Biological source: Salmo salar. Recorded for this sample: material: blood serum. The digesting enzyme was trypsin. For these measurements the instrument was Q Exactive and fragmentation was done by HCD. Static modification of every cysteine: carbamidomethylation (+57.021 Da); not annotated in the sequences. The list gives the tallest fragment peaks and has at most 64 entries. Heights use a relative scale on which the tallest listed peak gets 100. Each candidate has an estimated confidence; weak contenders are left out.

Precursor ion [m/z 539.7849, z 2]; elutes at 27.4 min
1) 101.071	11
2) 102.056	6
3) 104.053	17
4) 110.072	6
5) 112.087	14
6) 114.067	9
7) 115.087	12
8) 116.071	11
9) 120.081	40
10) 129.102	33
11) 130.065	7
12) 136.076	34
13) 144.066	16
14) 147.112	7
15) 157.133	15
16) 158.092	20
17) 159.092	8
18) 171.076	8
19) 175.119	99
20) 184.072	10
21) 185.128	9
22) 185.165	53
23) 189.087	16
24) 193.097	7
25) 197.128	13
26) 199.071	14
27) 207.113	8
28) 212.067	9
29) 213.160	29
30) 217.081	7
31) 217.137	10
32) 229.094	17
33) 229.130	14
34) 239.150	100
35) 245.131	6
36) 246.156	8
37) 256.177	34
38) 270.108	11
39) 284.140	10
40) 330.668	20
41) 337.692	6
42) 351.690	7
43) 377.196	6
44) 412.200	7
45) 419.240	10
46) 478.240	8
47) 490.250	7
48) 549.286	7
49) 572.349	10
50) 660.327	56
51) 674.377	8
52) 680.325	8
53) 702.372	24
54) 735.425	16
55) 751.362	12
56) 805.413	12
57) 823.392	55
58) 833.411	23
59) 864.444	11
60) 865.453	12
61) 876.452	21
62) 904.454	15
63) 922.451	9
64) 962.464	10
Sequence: VRYPWMAR
Estimated probability: 99%
Other possibilities: none found
PTMs: none | Chemical formula: C50H75N15O10S | Precursor mass error: +1.0 ppm | Bonds covered: 6 of 7 | Protein: C3/C5 convertase (LOC106602980, A0A1S3RH23) | Species: Salmo salar | Precursor neutral mass: 1077.555 Da
Peak labels: 175.119 is y1, 246.156 is y2, 377.196 is y3, 660.327 is y5, 330.668 is y5++, 823.392 is y6, 412.200 is y6++, 490.250 is y7++, 256.177 is b2, 419.240 is b3, 702.372 is b5, 351.690 is b5++, 833.411 is b6, 904.454 is b7, 158.092 is y1-NH3, 229.130 is y2-NH3, 962.464 is y7-NH3, 239.150 is b2-NH3, 674.377 is a5, 805.413 is a6, 876.452 is a7, 284.140 is int(PW), 104.053 is imm M, 112.087 is imm R-NH3, 136.076 is imm Y, 159.092 is imm W